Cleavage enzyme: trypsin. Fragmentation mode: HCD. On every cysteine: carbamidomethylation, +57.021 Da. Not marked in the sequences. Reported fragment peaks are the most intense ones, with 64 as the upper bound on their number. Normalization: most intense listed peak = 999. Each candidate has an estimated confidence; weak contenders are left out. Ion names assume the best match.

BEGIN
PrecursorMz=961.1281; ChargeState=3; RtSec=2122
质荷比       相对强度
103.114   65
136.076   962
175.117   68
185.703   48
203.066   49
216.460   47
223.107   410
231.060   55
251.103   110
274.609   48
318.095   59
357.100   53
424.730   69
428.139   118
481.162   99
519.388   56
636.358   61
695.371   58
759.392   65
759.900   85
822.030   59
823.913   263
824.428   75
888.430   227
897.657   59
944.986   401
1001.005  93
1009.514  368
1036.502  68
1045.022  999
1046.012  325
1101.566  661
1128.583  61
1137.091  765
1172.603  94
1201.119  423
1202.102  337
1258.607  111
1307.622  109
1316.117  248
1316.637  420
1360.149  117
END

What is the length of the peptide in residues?
Residues: 27.

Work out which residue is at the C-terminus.
That is arginine (R).

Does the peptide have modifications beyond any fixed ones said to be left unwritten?
Yes, report deamidation on N3.

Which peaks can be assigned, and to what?
  136.076 Imm-Y
  175.117 y1
  203.066 int. SN[Deamidated]
  223.107 a2
  231.060 int. N[Deamidated]D
  251.103 b2
  318.095 int. SN[Deamidated]D
  481.162 b4
  636.358 y5
  695.371 y13++
  759.392 y14++
  759.900 y14++ isotope
  823.913 y15++
  888.430 y16++
  944.986 y17++
  1001.005 y18-NH3++
  1009.514 y18++
  1036.502 y19-NH3++
  1045.022 y19++
  1101.566 y20++
  1128.583 y21-NH3++
  1137.091 y21++
  1172.603 y22++
  1201.119 y23++
  1258.607 y24++
  1307.622 y25-NH3++
  1316.117 y25++

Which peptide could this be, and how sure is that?
YSN[Deamidated]DGAALAELEEQAASANKPNFRGTR (98%)

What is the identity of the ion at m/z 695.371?
That's y13++ at m/z 695.371, in other words the last 13 residues (AASANKPNFRGTR), charge 2+.